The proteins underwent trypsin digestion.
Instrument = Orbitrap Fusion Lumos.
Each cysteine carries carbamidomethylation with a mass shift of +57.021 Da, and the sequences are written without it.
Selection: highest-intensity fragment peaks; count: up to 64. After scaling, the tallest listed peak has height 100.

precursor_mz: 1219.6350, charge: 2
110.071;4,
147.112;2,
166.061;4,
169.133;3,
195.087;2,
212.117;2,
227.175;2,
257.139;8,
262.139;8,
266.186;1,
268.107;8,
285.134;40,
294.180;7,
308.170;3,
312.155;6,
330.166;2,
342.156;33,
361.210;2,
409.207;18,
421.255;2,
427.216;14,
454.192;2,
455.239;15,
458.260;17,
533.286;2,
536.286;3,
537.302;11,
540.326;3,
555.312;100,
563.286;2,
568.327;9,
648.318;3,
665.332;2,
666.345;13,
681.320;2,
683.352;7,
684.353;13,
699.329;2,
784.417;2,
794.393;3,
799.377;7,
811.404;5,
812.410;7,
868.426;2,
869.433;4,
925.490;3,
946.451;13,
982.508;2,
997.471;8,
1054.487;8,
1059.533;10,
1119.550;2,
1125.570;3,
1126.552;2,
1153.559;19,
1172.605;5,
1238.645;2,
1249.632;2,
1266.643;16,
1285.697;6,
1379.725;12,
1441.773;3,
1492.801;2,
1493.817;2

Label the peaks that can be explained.
110.07: immonium H
147.11: y1+
195.09: internal-HG
227.18: internal-IL
257.14: a2+
262.14: y2+
285.13: b2+
294.18: internal-PPV
308.17: internal-HGI
312.16: internal-PVD
342.16: b3+
361.21: y3+
409.21: internal-PPVD
421.26: internal-HGIL
455.24: b4+
458.26: y4+
537.30: y5-H2O+
540.33: a5+
555.31: y5+
568.33: b5+
665.33: b6-H2O+
666.35: y6-H2O+
683.35: b6+
684.35: y6+
794.39: b7-NH3+
799.38: y7+
811.40: b7+
868.43: b8+
869.43: b16-NH3++
946.45: y8+
997.47: b9+
1054.49: b10+
1059.53: y9+
1125.57: a11+
1153.56: b11+
1172.61: y10+
1238.65: a12+
1249.63: b12-NH3+
1266.64: b12+
1285.70: y11+
1379.73: b13+
1441.77: y13+
1492.80: b14+
1493.82: b14+ 13C

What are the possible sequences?
FHGILDQGEGVLIIFDEPPVDK
Certainty: 99%